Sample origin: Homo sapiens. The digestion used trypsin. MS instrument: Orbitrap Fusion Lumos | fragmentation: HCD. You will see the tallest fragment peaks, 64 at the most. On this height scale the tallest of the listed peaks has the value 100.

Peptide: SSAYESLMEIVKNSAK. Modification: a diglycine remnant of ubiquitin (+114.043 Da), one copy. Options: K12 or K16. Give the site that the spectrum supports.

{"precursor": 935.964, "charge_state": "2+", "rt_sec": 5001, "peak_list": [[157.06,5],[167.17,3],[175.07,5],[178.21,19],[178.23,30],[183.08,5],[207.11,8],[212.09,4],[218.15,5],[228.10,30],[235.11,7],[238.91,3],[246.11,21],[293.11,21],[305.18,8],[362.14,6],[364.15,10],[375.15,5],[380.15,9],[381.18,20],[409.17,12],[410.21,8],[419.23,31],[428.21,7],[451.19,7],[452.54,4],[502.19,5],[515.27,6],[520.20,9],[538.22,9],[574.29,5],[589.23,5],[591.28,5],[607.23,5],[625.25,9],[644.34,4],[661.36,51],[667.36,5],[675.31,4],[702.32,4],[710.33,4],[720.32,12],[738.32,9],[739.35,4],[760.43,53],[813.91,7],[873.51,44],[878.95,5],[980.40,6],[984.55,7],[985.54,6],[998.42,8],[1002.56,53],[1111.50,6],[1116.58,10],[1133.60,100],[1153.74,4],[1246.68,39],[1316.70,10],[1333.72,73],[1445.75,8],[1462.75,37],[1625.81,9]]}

The evidence from y2 at 218.15 and y3 at 305.18 fits K12 and not K16. Site: K12. Peptide: SSAYESLMEIVK(+114.04)NSAK.

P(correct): 99%
Fragment assignments: 157.06 [b2-18] | 175.07 [b2] | 207.11 [int AY-28] | 218.15 [y2] | 228.10 [b3-18] | 235.11 [int AY] | 246.11 [b3] | 293.11 [int YE] | 305.18 [y3] | 362.14 [int YES-18] | 364.15 [int AYE] | 380.15 [int YES] | 381.18 [a4] | 409.17 [b4] | 419.23 [y4] | 451.19 [int SAYE] | 520.20 [b5-18] | 538.22 [b5] | 607.23 [b6-18] | 625.25 [b6] | 644.34 [y5-17] | 661.36 [y5] | 667.36 [y11^2] | 720.32 [b7-18] | 738.32 [b7] | 760.43 [y6] | 873.51 [y7] | 980.40 [b9-18] | 984.55 [y8-18] | 985.54 [y8-17] | 998.42 [b9] | 1002.56 [y8] | 1111.50 [b10] | 1116.58 [y9-17] | 1133.60 [y9] | 1246.68 [y10] | 1316.70 [y11-17] | 1333.72 [y11] | 1462.75 [y12] | 1625.81 [y13]